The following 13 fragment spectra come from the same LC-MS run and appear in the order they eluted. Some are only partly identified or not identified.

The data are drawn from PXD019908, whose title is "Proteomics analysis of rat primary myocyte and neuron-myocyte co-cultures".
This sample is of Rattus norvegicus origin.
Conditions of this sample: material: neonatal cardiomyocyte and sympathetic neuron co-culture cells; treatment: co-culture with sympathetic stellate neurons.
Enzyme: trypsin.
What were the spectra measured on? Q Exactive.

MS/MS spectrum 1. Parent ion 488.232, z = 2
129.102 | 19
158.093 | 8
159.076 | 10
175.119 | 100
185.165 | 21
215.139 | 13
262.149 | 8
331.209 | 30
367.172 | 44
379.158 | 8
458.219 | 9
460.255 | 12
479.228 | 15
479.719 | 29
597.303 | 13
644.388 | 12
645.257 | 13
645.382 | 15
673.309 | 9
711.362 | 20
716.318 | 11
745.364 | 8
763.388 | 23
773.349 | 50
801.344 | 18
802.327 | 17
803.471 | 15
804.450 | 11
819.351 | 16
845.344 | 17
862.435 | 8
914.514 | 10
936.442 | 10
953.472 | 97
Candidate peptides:
#1 IENHEGVR with a sodium ion in place of a proton (+21.982 Da) (unlocalised), probability 90%
Peak annotations:
129.102 | 19 "unassigned"
158.093 | 8 "y1-NH3"
159.076 | 10 "unassigned"
175.119 | 100 "y1"
185.165 | 21 "unassigned"
215.139 | 13 "unassigned"
262.149 | 8 "unassigned"
331.209 | 30 "y3"
367.172 | 44 "unassigned"
379.158 | 8 "b3"
458.219 | 9 "unassigned"
460.255 | 12 "y4"
479.228 | 15 "prec-H2O^2+"
479.719 | 29 "prec-NH3^2+"
597.303 | 13 "y5"
644.388 | 12 "unassigned"
645.257 | 13 "b5"
645.382 | 15 "unassigned"
673.309 | 9 "unassigned"
711.362 | 20 "y6"
716.318 | 11 "unassigned"
745.364 | 8 "unassigned"
763.388 | 23 "unassigned"
773.349 | 50 "a7"
801.344 | 18 "b7"
802.327 | 17 "unassigned"
803.471 | 15 "unassigned"
804.450 | 11 "unassigned"
819.351 | 16 "unassigned"
845.344 | 17 "y7-NH3"
862.435 | 8 "unassigned"
914.514 | 10 "unassigned"
936.442 | 10 "unassigned"
953.472 | 97 "unassigned"

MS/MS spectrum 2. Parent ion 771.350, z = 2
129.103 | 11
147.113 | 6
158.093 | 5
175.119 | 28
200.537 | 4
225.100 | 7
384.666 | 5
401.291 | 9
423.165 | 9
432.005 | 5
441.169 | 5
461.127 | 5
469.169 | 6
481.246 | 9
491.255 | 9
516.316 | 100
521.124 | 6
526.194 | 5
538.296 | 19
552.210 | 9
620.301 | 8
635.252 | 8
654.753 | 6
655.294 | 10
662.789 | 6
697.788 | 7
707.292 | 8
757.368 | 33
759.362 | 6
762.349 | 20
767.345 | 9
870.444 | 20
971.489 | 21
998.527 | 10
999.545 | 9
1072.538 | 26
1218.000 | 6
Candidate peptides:
#1 EDSHTTLHETTNR with an M+1 precursor, probability 99%
Calculated monoisotopic mass: 1539.6914 Da; Matched intensity: 39%
Peak annotations:
129.103 | 11 "unassigned"
147.113 | 6 "unassigned"
158.093 | 5 "y1-NH3"
175.119 | 28 "y1"
200.537 | 4 "unassigned"
225.100 | 7 "unassigned"
384.666 | 5 "unassigned"
401.291 | 9 "unassigned"
423.165 | 9 "unassigned"
432.005 | 5 "unassigned"
441.169 | 5 "unassigned"
461.127 | 5 "unassigned"
469.169 | 6 "b4"
481.246 | 9 "unassigned"
491.255 | 9 "y4"
516.316 | 100 "unassigned"
521.124 | 6 "unassigned"
526.194 | 5 "unassigned"
538.296 | 19 "unassigned"
552.210 | 9 "b5-H2O"
620.301 | 8 "y5"
635.252 | 8 "unassigned"
654.753 | 6 "unassigned"
655.294 | 10 "unassigned"
662.789 | 6 "unassigned"
697.788 | 7 "unassigned"
707.292 | 8 "unassigned"
757.368 | 33 "y6"
759.362 | 6 "unassigned"
762.349 | 20 "prec-NH3^2+"
767.345 | 9 "unassigned"
870.444 | 20 "y7"
971.489 | 21 "y8"
998.527 | 10 "unassigned"
999.545 | 9 "unassigned"
1072.538 | 26 "y9"
1218.000 | 6 "unassigned"

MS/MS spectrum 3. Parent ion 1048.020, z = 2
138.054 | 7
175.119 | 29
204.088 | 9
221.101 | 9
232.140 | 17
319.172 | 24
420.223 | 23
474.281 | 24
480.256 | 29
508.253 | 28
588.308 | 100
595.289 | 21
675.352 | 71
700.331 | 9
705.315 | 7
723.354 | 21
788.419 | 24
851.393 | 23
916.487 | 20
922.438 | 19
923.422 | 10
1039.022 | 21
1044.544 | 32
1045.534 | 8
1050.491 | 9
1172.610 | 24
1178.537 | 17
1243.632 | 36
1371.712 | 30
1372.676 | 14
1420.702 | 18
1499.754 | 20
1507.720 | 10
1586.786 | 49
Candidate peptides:
#1 LEQHSQQAQQQLSPATSGR with an M+1 precursor, probability 99%
Calculated monoisotopic mass: 2093.0250 Da; Matched intensity: 86%
Peak annotations:
138.054 | 7 "unassigned"
175.119 | 29 "y1"
204.088 | 9 "unassigned"
221.101 | 9 "unassigned"
232.140 | 17 "y2"
319.172 | 24 "y3"
420.223 | 23 "y4"
474.281 | 24 "unassigned"
480.256 | 29 "a4"
508.253 | 28 "b4"
588.308 | 100 "y6"
595.289 | 21 "b5"
675.352 | 71 "y7"
700.331 | 9 "unassigned"
705.315 | 7 "unassigned"
723.354 | 21 "b6"
788.419 | 24 "y8"
851.393 | 23 "b7"
916.487 | 20 "y9"
922.438 | 19 "b8"
923.422 | 10 "b17-NH3^2+"
1039.022 | 21 "prec-NH3^2+"
1044.544 | 32 "y10"
1045.534 | 8 "unassigned"
1050.491 | 9 "b9"
1172.610 | 24 "y11"
1178.537 | 17 "b10"
1243.632 | 36 "y12"
1371.712 | 30 "y13"
1372.676 | 14 "unassigned"
1420.702 | 18 "unassigned"
1499.754 | 20 "y14"
1507.720 | 10 "unassigned"
1586.786 | 49 "y15"

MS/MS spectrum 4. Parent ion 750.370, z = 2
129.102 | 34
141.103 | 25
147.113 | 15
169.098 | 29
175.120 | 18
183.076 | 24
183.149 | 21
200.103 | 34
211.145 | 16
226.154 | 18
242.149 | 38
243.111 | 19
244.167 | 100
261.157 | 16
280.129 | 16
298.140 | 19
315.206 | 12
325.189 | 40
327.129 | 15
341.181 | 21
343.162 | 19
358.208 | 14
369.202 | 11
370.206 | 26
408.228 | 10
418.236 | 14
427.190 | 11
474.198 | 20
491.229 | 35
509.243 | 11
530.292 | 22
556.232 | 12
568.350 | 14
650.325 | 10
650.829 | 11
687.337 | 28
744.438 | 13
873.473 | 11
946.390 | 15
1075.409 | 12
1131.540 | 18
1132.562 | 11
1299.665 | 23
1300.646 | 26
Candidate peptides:
#1 AQPAEEETLSQAPK with an M+1 precursor, probability 99%
Calculated monoisotopic mass: 1497.7311 Da; Matched intensity: 41%
Peak annotations:
129.102 | 34 "y1-H2O"
141.103 | 25 "unassigned"
147.113 | 15 "y1"
169.098 | 29 "unassigned"
175.120 | 18 "unassigned"
183.076 | 24 "b2-NH3"
183.149 | 21 "unassigned"
200.103 | 34 "b2"
211.145 | 16 "unassigned"
226.154 | 18 "y2-H2O"
242.149 | 38 "unassigned"
243.111 | 19 "unassigned"
244.167 | 100 "y2"
261.157 | 16 "unassigned"
280.129 | 16 "b3-NH3"
298.140 | 19 "int(PAE)"
315.206 | 12 "y3"
325.189 | 40 "unassigned"
327.129 | 15 "unassigned"
341.181 | 21 "unassigned"
343.162 | 19 "unassigned"
358.208 | 14 "unassigned"
369.202 | 11 "unassigned"
370.206 | 26 "unassigned"
408.228 | 10 "unassigned"
418.236 | 14 "unassigned"
427.190 | 11 "unassigned"
474.198 | 20 "unassigned"
491.229 | 35 "unassigned"
509.243 | 11 "unassigned"
530.292 | 22 "y5"
556.232 | 12 "unassigned"
568.350 | 14 "unassigned"
650.325 | 10 "y12^2+"
650.829 | 11 "y12^2+ 13C"
687.337 | 28 "unassigned"
744.438 | 13 "y7"
873.473 | 11 "y8"
946.390 | 15 "unassigned"
1075.409 | 12 "unassigned"
1131.540 | 18 "y10"
1132.562 | 11 "unassigned"
1299.665 | 23 "y12"
1300.646 | 26 "unassigned"

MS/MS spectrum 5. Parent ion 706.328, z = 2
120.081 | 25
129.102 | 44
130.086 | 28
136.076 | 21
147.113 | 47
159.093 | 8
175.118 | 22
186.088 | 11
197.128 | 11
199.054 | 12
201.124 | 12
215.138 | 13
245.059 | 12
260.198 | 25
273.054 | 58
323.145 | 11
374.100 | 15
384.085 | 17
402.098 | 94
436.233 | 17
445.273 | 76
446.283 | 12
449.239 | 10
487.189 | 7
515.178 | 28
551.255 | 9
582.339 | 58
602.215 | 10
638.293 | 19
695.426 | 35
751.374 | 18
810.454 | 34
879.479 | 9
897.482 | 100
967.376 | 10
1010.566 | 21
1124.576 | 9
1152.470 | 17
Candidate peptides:
#1 C[+39.9949]EELSDLHGQLK, probability 75%
Peak annotations:
120.081 | 25 "unassigned"
129.102 | 44 "y1-H2O"
130.086 | 28 "y1-NH3"
136.076 | 21 "unassigned"
147.113 | 47 "y1"
159.093 | 8 "unassigned"
175.118 | 22 "unassigned"
186.088 | 11 "int(GQ)"
197.128 | 11 "unassigned"
199.054 | 12 "unassigned"
201.124 | 12 "int(LS)"
215.138 | 13 "unassigned"
245.059 | 12 "a2"
260.198 | 25 "y2"
273.054 | 58 "b2"
323.145 | 11 "int(HGQ)"
374.100 | 15 "a3"
384.085 | 17 "b3-H2O"
402.098 | 94 "b3"
436.233 | 17 "int(LHGQ)"
445.273 | 76 "y4"
446.283 | 12 "unassigned"
449.239 | 10 "y8^2+"
487.189 | 7 "a4"
515.178 | 28 "b4"
551.255 | 9 "unassigned"
582.339 | 58 "y5"
602.215 | 10 "b5"
638.293 | 19 "unassigned"
695.426 | 35 "y6"
751.374 | 18 "unassigned"
810.454 | 34 "y7"
879.479 | 9 "y8-H2O"
897.482 | 100 "y8"
967.376 | 10 "b8"
1010.566 | 21 "y9"
1124.576 | 9 "unassigned"
1152.470 | 17 "b10"

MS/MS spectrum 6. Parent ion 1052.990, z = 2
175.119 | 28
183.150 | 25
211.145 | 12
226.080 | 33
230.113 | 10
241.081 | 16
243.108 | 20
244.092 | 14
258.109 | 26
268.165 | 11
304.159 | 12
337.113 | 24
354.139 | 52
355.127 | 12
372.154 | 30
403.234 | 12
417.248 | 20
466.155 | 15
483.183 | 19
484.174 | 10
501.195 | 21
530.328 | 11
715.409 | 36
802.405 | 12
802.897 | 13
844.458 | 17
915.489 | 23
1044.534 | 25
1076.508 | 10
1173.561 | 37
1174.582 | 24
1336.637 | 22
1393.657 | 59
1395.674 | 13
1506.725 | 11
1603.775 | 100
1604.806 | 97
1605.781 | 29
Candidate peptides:
#1 ENQEPLGYEEAEGQILER with an M+1 precursor, probability 99%
Calculated monoisotopic mass: 2102.9756 Da; Matched intensity: 74%
Peak annotations:
175.119 | 28 "y1"
183.150 | 25 "int(PL-CO)"
211.145 | 12 "int(PL)"
226.080 | 33 "b2-H2O"
230.113 | 10 "int(QE-CO)"
241.081 | 16 "unassigned"
243.108 | 20 "int(NQ)"
244.092 | 14 "b2"
258.109 | 26 "int(QE)"
268.165 | 11 "int(PLG)"
304.159 | 12 "y2"
337.113 | 24 "unassigned"
354.139 | 52 "b3-H2O"
355.127 | 12 "b3-NH3"
372.154 | 30 "b3"
403.234 | 12 "unassigned"
417.248 | 20 "y3"
466.155 | 15 "unassigned"
483.183 | 19 "b4-H2O"
484.174 | 10 "b4-NH3"
501.195 | 21 "b4"
530.328 | 11 "y4"
715.409 | 36 "y6"
802.405 | 12 "y14^2+"
802.897 | 13 "unassigned"
844.458 | 17 "y7"
915.489 | 23 "y8"
1044.534 | 25 "y9"
1076.508 | 10 "unassigned"
1173.561 | 37 "y10"
1174.582 | 24 "unassigned"
1336.637 | 22 "y11"
1393.657 | 59 "y12"
1395.674 | 13 "unassigned"
1506.725 | 11 "y13"
1603.775 | 100 "y14"
1604.806 | 97 "unassigned"
1605.781 | 29 "unassigned"

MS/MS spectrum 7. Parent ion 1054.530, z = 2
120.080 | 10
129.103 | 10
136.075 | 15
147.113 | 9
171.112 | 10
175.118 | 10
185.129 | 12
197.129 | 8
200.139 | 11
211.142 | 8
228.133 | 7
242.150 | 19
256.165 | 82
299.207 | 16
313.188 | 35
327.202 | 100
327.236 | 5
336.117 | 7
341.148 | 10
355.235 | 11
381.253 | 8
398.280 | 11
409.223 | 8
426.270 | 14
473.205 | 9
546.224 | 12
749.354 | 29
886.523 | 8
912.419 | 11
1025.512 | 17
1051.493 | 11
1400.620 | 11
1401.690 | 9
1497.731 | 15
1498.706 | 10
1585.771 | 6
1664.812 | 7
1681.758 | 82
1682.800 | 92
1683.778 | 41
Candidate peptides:
#1 AAIAVPSPPYDITC[+57.0215]LESFR with an M+1 precursor, probability 90%
Calculated monoisotopic mass: 2106.0456 Da; Matched intensity: 45%
Peak annotations:
120.080 | 10 "immonium F"
129.103 | 10 "unassigned"
136.075 | 15 "immonium Y"
147.113 | 9 "unassigned"
171.112 | 10 "int(AV)"
175.118 | 10 "y1"
185.129 | 12 "int(AI)"
197.129 | 8 "int(VP)"
200.139 | 11 "unassigned"
211.142 | 8 "unassigned"
228.133 | 7 "unassigned"
242.150 | 19 "unassigned"
256.165 | 82 "b3"
299.207 | 16 "a4"
313.188 | 35 "unassigned"
327.202 | 100 "b4"
327.236 | 5 "unassigned"
336.117 | 7 "unassigned"
341.148 | 10 "unassigned"
355.235 | 11 "int(AIAV)"
381.253 | 8 "unassigned"
398.280 | 11 "unassigned"
409.223 | 8 "y3"
426.270 | 14 "b5"
473.205 | 9 "int(PPYD)"
546.224 | 12 "unassigned"
749.354 | 29 "y12^2+"
886.523 | 8 "unassigned"
912.419 | 11 "y7"
1025.512 | 17 "y8"
1051.493 | 11 "unassigned"
1400.620 | 11 "unassigned"
1401.690 | 9 "unassigned"
1497.731 | 15 "unassigned"
1498.706 | 10 "unassigned"
1585.771 | 6 "unassigned"
1664.812 | 7 "unassigned"
1681.758 | 82 "unassigned"
1682.800 | 92 "unassigned"
1683.778 | 41 "unassigned"

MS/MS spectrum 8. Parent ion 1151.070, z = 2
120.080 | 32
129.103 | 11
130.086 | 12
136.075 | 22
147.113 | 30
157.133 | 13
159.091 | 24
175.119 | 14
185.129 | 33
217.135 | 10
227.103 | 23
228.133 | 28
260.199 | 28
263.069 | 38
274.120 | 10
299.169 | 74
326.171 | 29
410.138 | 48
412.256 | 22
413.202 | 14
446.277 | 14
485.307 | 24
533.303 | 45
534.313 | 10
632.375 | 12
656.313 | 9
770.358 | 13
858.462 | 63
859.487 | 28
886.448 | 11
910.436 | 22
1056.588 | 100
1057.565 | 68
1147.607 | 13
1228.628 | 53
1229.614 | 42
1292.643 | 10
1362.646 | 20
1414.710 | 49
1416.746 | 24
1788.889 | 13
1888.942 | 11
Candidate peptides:
#1 ALNLTC[+57.0215]NVWGDPTPEVSWLK with an M+1 precursor, probability 98%
Calculated monoisotopic mass: 2299.1307 Da; Matched intensity: 61%
Peak annotations:
120.080 | 32 "unassigned"
129.103 | 11 "y1-H2O"
130.086 | 12 "y1-NH3"
136.075 | 22 "unassigned"
147.113 | 30 "y1"
157.133 | 13 "a2"
159.091 | 24 "immonium W"
175.119 | 14 "unassigned"
185.129 | 33 "b2"
217.135 | 10 "unassigned"
227.103 | 23 "int(PE)"
228.133 | 28 "int(LN)"
260.199 | 28 "y2"
263.069 | 38 "unassigned"
274.120 | 10 "int(SW)"
299.169 | 74 "b3"
326.171 | 29 "int(PEV)"
410.138 | 48 "unassigned"
412.256 | 22 "b4"
413.202 | 14 "int(PEVS)"
446.277 | 14 "y3"
485.307 | 24 "unassigned"
533.303 | 45 "y4"
534.313 | 10 "unassigned"
632.375 | 12 "y5"
656.313 | 9 "b6-NH3"
770.358 | 13 "b7-NH3"
858.462 | 63 "y7"
859.487 | 28 "unassigned"
886.448 | 11 "b8"
910.436 | 22 "unassigned"
1056.588 | 100 "y9"
1057.565 | 68 "unassigned"
1147.607 | 13 "unassigned"
1228.628 | 53 "y11"
1229.614 | 42 "unassigned"
1292.643 | 10 "unassigned"
1362.646 | 20 "unassigned"
1414.710 | 49 "y12"
1416.746 | 24 "unassigned"
1788.889 | 13 "unassigned"
1888.942 | 11 "unassigned"

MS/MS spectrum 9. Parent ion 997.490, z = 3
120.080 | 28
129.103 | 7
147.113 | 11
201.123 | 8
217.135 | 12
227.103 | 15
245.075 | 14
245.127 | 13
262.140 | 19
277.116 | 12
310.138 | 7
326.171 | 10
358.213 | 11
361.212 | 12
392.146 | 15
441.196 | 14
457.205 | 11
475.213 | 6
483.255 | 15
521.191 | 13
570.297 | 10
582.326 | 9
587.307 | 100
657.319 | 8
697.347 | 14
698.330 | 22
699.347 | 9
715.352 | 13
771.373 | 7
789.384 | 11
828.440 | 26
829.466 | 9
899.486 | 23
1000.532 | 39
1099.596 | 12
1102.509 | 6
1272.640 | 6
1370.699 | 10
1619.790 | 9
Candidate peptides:
#1 ETPFLSNPGTNLVFEDEVTALQPEVDK with an M+1 precursor, probability 80%
#2 ETPFLSNPGTN[+0.9840]LVFEDEVTALQPEVDK, probability 5%
Peak annotations, taking the likeliest candidate:
120.080 | 28 "immonium F"
129.103 | 7 "y1-H2O"
147.113 | 11 "y1"
201.123 | 8 "int(LS)"
217.135 | 12 "int(PF-CO)"
227.103 | 15 "int(PE)"
245.075 | 14 "int(ED)"
245.127 | 13 "int(PF)"
262.140 | 19 "y2"
277.116 | 12 "unassigned"
310.138 | 7 "b3-H2O"
326.171 | 10 "int(PEV)"
358.213 | 11 "int(PFL)"
361.212 | 12 "y3"
392.146 | 15 "int(FED)"
441.196 | 14 "int(PEVD)"
457.205 | 11 "b4-H2O"
475.213 | 6 "b4"
483.255 | 15 "int(PGTNL)"
521.191 | 13 "int(FEDE)"
570.297 | 10 "b5-H2O"
582.326 | 9 "int(PGTNLV)"
587.307 | 100 "y5"
657.319 | 8 "b6-H2O"
697.347 | 14 "y6-H2O"
698.330 | 22 "y6-NH3"
699.347 | 9 "unassigned"
715.352 | 13 "y6"
771.373 | 7 "b7-H2O"
789.384 | 11 "b7"
828.440 | 26 "y7"
829.466 | 9 "unassigned"
899.486 | 23 "y8"
1000.532 | 39 "y9"
1099.596 | 12 "y10"
1102.509 | 6 "unassigned"
1272.640 | 6 "unassigned"
1370.699 | 10 "b13"
1619.790 | 9 "y14"

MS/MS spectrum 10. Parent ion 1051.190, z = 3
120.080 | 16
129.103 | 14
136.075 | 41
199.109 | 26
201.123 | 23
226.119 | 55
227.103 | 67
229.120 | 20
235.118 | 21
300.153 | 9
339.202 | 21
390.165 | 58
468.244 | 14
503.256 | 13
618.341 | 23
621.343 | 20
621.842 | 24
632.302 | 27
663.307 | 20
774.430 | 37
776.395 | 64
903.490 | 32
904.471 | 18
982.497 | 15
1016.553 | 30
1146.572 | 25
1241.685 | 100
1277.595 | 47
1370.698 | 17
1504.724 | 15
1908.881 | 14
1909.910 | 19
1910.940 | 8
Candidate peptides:
#1 DIAEPHIPC[+57.0215]LMPEYLEPQIEGVSEAALK with an M+2 precursor, probability 90%
Calculated monoisotopic mass: 3148.5461 Da; Matched intensity: 86%
Peak annotations:
120.080 | 16 "unassigned"
129.103 | 14 "y1-H2O"
136.075 | 41 "immonium Y"
199.109 | 26 "int(EP-CO)"
201.123 | 23 "a2"
226.119 | 55 "int(PQ)"
227.103 | 67 "int(EP)"
229.120 | 20 "b2"
235.118 | 21 "int(PH)"
300.153 | 9 "b3"
339.202 | 21 "int(PQI)"
390.165 | 58 "int(PEY)"
468.244 | 14 "int(LEPQ)"
503.256 | 13 "unassigned"
618.341 | 23 "y6"
621.343 | 20 "y12^2+"
621.842 | 24 "y12^2+ 13C"
632.302 | 27 "unassigned"
663.307 | 20 "b6"
774.430 | 37 "y8"
776.395 | 64 "b7"
903.490 | 32 "y9"
904.471 | 18 "unassigned"
982.497 | 15 "unassigned"
1016.553 | 30 "y10"
1146.572 | 25 "b10"
1241.685 | 100 "y12"
1277.595 | 47 "b11"
1370.698 | 17 "y13"
1504.724 | 15 "unassigned"
1908.881 | 14 "b16"
1909.910 | 19 "unassigned"
1910.940 | 8 "unassigned"

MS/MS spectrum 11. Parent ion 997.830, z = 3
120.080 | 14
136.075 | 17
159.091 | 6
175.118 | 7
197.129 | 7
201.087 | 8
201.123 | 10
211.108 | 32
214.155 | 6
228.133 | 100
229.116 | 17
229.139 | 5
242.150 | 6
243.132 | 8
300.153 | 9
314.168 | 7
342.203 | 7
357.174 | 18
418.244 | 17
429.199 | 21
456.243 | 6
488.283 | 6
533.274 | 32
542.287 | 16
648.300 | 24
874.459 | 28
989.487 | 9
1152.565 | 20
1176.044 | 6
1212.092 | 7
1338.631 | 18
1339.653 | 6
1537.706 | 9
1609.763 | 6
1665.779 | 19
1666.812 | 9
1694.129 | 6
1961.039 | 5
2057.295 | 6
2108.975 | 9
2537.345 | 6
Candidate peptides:
#1 VQLDLAEIDLSQGAAQWYDLIDDRDK with an M+1 precursor, probability 99%
Calculated monoisotopic mass: 2989.4669 Da; Matched intensity: 81%
Peak annotations:
120.080 | 14 "unassigned"
136.075 | 17 "immonium Y"
159.091 | 6 "immonium W"
175.118 | 7 "unassigned"
197.129 | 7 "unassigned"
201.087 | 8 "int(AE)"
201.123 | 10 "int(LS)"
211.108 | 32 "b2-NH3"
214.155 | 6 "int(QL-CO)"
228.133 | 100 "b2"
229.116 | 17 "int(LD)"
229.139 | 5 "unassigned"
242.150 | 6 "int(QL)"
243.132 | 8 "int(EI)"
300.153 | 9 "int(DLA)"
314.168 | 7 "int(LAE)"
342.203 | 7 "int(LDL)"
357.174 | 18 "int(QLD)"
418.244 | 17 "y3"
429.199 | 21 "int(DLAE)"
456.243 | 6 "b4"
488.283 | 6 "unassigned"
533.274 | 32 "y4"
542.287 | 16 "unassigned"
648.300 | 24 "y5"
874.459 | 28 "y7"
989.487 | 9 "y8"
1152.565 | 20 "y9"
1176.044 | 6 "y20^2+"
1212.092 | 7 "unassigned"
1338.631 | 18 "y10"
1339.653 | 6 "unassigned"
1537.706 | 9 "y12"
1609.763 | 6 "unassigned"
1665.779 | 19 "y14"
1666.812 | 9 "unassigned"
1694.129 | 6 "unassigned"
1961.039 | 5 "unassigned"
2057.295 | 6 "unassigned"
2108.975 | 9 "y18"
2537.345 | 6 "unassigned"

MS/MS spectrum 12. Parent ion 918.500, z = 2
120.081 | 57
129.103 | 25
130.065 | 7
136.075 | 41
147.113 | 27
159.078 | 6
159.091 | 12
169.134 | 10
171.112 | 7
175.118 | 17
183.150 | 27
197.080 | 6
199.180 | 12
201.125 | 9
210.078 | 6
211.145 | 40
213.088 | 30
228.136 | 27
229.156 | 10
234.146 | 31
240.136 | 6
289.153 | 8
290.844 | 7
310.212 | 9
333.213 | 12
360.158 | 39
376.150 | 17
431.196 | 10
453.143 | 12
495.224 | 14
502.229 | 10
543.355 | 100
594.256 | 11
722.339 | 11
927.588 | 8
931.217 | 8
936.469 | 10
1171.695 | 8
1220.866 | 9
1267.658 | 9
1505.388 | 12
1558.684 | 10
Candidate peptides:
#1 YPDFAAGWALSIPLVSK with an M+1 precursor, probability 80%
Peak annotations:
120.081 | 57 "immonium F"
129.103 | 25 "y1-H2O"
130.065 | 7 "unassigned"
136.075 | 41 "immonium Y"
147.113 | 27 "y1"
159.078 | 6 "unassigned"
159.091 | 12 "immonium W"
169.134 | 10 "unassigned"
171.112 | 7 "unassigned"
175.118 | 17 "unassigned"
183.150 | 27 "int(IP-CO)"
197.080 | 6 "unassigned"
199.180 | 12 "unassigned"
201.125 | 9 "int(LS)"
210.078 | 6 "unassigned"
211.145 | 40 "int(IP)"
213.088 | 30 "int(PD)"
228.136 | 27 "unassigned"
229.156 | 10 "unassigned"
234.146 | 31 "y2"
240.136 | 6 "unassigned"
289.153 | 8 "unassigned"
290.844 | 7 "unassigned"
310.212 | 9 "int(PLV)"
333.213 | 12 "y3"
360.158 | 39 "int(PDF)"
376.150 | 17 "b3"
431.196 | 10 "unassigned"
453.143 | 12 "unassigned"
495.224 | 14 "unassigned"
502.229 | 10 "int(PDFAA)"
543.355 | 100 "y5"
594.256 | 11 "b5"
722.339 | 11 "unassigned"
927.588 | 8 "y9"
931.217 | 8 "unassigned"
936.469 | 10 "unassigned"
1171.695 | 8 "unassigned"
1220.866 | 9 "unassigned"
1267.658 | 9 "unassigned"
1505.388 | 12 "unassigned"
1558.684 | 10 "unassigned"

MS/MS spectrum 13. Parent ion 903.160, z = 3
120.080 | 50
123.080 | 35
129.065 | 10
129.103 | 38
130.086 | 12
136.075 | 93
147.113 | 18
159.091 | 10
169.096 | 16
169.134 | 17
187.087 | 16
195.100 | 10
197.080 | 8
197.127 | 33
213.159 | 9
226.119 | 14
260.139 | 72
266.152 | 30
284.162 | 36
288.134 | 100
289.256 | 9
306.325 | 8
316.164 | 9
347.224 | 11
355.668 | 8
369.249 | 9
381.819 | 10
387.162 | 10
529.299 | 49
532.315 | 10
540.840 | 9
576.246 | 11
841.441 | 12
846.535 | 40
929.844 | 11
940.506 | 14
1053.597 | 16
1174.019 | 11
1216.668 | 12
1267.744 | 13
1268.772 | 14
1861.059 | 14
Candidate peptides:
#1 VKLDQAGEVLYQAC[+57.0215]NAVTTAILTVK with an M+2 precursor, probability 85%
Calculated monoisotopic mass: 2704.4470 Da; Matched intensity: 32%
Peak annotations:
120.080 | 50 "unassigned"
123.080 | 35 "unassigned"
129.065 | 10 "unassigned"
129.103 | 38 "y1-H2O"
130.086 | 12 "y1-NH3"
136.075 | 93 "immonium Y"
147.113 | 18 "y1"
159.091 | 10 "unassigned"
169.096 | 16 "unassigned"
169.134 | 17 "unassigned"
187.087 | 16 "unassigned"
195.100 | 10 "unassigned"
197.080 | 8 "unassigned"
197.127 | 33 "unassigned"
213.159 | 9 "unassigned"
226.119 | 14 "unassigned"
260.139 | 72 "unassigned"
266.152 | 30 "unassigned"
284.162 | 36 "b5-NH3^2+"
288.134 | 100 "unassigned"
289.256 | 9 "unassigned"
306.325 | 8 "unassigned"
316.164 | 9 "unassigned"
347.224 | 11 "y3"
355.668 | 8 "unassigned"
369.249 | 9 "unassigned"
381.819 | 10 "unassigned"
387.162 | 10 "unassigned"
529.299 | 49 "unassigned"
532.315 | 10 "unassigned"
540.840 | 9 "unassigned"
576.246 | 11 "unassigned"
841.441 | 12 "b8"
846.535 | 40 "y8"
929.844 | 11 "unassigned"
940.506 | 14 "b9"
1053.597 | 16 "b10"
1174.019 | 11 "unassigned"
1216.668 | 12 "b11"
1267.744 | 13 "unassigned"
1268.772 | 14 "unassigned"
1861.059 | 14 "unassigned"